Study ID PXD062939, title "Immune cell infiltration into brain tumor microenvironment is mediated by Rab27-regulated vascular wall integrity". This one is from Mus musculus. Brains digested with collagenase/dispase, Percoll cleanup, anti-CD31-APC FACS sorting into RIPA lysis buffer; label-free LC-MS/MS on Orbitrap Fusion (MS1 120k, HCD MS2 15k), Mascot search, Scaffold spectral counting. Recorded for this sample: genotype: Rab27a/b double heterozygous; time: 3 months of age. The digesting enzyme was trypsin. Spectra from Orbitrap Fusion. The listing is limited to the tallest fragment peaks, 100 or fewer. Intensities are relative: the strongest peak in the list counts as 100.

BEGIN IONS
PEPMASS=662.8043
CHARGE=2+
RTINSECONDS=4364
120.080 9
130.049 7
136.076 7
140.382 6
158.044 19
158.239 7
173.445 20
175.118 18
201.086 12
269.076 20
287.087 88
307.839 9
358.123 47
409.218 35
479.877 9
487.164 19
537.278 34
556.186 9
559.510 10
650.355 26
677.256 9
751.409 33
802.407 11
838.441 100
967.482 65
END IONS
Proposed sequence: [+27.9949]-EEAESTLQSFR
Confidence in the match: fairly confident
Elemental formula: C55H85N15O23
Monoisotopic mass: 1323.5943 Da
Bonds covered: 9 of 10
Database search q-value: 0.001
From protein: Vimentin (Vim, P20152)
Protein's organism: Mus musculus
Stretches of unproven order: S9-F10
Fragment assignments:
immonium F 120.080
a1 130.049
b1 158.044
y1 175.118
internal EA 201.086
b2-H2O 269.076
b2 287.087
b3 358.123
y3 409.218
b4 487.164
y4 537.278
b5-H2O 556.186
y5 650.355
y6 751.409
y7 838.441
y8 967.482